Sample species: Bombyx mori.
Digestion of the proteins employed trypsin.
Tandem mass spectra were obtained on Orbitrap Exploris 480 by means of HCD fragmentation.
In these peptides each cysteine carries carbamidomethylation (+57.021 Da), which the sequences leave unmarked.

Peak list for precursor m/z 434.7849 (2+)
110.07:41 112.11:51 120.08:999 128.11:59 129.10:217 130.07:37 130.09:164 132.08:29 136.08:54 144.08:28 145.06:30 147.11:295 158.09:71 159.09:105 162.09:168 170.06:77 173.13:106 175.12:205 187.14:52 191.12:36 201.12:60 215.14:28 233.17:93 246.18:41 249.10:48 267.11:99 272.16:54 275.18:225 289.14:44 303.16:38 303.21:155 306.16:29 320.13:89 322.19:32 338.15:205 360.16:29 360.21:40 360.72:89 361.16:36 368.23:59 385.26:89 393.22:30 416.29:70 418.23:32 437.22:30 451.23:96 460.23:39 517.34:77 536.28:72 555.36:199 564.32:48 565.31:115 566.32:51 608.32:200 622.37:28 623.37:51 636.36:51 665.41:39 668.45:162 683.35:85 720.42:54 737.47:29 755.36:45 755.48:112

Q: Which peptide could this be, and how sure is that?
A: LSLGLPLR [99%]

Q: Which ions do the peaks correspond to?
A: y1-NH3 at 158.09; a2 at 173.13; y1 at 175.12; b2 at 201.12; y3-NH3 at 368.23; y3 at 385.26; y5 at 555.36; y6 at 668.45; y7-H2O at 737.47; y7 at 755.48
Apparently also in the isolation window: EHALLAFTLGVK (3+, m/z 433.59): y1 at 147.11; y2 at 246.18; b2 at 267.11; y3 at 303.21; b3 at 338.15; y4 at 416.29; b4 at 451.23; y5 at 517.34; b5 at 564.32